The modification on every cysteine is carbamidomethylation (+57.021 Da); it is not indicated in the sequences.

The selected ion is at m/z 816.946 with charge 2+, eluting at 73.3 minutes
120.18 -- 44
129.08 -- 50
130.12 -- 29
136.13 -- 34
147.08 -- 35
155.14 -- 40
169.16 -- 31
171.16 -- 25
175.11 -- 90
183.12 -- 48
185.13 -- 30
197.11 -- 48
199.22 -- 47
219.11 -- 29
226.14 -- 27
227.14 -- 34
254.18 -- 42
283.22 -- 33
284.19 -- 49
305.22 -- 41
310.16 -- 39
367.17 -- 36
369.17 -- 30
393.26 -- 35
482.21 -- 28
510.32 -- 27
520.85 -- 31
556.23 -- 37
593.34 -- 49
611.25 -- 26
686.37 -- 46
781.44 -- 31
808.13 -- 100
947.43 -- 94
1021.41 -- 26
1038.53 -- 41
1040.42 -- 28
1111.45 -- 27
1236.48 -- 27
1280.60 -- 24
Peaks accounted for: 175.11 [y1], 593.34 [y5], 947.43 [y8], 1280.60 [y11], 183.12 [b1], 686.37 [b6], 1040.42 [b9], 520.85 [b9++], 1111.45 [b10], 393.26 [b4-NH3], 556.23 [b5-NH3], 155.14 [a1], 808.13 [precursor-H2O++], 120.18 [Imm-F], 136.13 [Imm-Y]
Likeliest peptide: (+26.02)-RGIGYLPQEASIFR (30%)
Measured neutral mass: 1631.877 Da

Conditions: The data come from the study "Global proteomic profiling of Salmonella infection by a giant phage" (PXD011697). In terms of species, the sample is from Salmonella phage SPN3US. Recorded for this sample: material: cells; medium: M9CA medium with glucose. For digestion, trypsin was used. The spectra were recorded on Orbitrap Fusion Lumos. Expect fragment mass errors of up to 0.5 m/z.